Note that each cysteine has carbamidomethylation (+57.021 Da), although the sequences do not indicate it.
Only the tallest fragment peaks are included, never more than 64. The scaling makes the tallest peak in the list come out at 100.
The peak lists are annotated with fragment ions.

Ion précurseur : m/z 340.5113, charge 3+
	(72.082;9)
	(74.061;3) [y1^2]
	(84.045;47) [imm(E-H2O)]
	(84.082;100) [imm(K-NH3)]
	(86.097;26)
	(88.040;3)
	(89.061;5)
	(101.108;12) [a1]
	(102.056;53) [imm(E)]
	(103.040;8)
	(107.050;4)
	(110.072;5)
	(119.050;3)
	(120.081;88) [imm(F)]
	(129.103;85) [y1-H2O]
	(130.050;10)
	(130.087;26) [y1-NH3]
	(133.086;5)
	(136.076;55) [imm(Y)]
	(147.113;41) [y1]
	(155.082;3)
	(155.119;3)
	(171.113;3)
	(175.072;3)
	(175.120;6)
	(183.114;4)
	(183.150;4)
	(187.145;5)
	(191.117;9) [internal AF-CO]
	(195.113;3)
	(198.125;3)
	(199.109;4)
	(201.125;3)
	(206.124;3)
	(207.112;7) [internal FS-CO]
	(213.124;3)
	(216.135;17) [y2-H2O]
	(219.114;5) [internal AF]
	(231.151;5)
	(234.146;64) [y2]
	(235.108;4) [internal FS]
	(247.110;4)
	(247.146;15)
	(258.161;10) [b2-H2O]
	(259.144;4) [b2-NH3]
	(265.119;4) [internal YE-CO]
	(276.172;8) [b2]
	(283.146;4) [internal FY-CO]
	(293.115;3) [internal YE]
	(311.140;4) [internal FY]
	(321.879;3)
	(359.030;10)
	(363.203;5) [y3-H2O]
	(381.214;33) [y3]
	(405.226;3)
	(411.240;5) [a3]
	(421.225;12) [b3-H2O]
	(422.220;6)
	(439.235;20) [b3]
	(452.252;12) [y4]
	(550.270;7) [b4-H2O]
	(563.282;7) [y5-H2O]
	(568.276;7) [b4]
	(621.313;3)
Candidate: KFYEAFSK (high, 99%)
Modified residues: none; Formula: C50H70N10O13; Share of listed intensity explained: 81%; Residues whose order the peaks leave open: K1-F2

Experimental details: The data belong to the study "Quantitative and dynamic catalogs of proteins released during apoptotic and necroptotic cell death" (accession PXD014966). Origin (species): Homo sapiens. Cleaved with trypsin. Fragmentation by HCD.